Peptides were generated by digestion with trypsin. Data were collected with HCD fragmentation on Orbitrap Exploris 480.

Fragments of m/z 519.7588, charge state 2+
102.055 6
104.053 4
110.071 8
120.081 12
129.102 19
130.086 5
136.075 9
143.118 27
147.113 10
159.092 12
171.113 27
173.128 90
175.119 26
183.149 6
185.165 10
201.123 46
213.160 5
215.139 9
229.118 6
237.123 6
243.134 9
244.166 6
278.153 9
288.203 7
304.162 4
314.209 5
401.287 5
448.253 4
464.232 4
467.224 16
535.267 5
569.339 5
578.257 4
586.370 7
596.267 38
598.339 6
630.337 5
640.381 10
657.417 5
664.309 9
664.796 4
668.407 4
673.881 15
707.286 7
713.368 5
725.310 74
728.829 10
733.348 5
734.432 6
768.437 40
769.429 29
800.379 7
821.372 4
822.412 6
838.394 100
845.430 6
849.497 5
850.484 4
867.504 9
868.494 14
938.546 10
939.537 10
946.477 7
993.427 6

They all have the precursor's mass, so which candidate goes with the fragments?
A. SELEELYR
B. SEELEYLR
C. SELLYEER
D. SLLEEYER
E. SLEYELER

Final answer: D, SLLEEYER. Count of matched b and y ions: 1 for A, 2 for B, 3 for C, 8 for D and 4 for E.

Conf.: secure
Peaks accounted for: 102.055 -> immonium E; 136.075 -> immonium Y; 173.128 -> a2; 175.119 -> y1; 201.123 -> b2; 215.139 -> int. LE-CO; 243.134 -> int. LE; 304.162 -> y2; 314.209 -> b3; 467.224 -> y3; 578.257 -> y4-H2O; 596.267 -> y4; 725.310 -> y5; 821.372 -> y6-NH3; 838.394 -> y6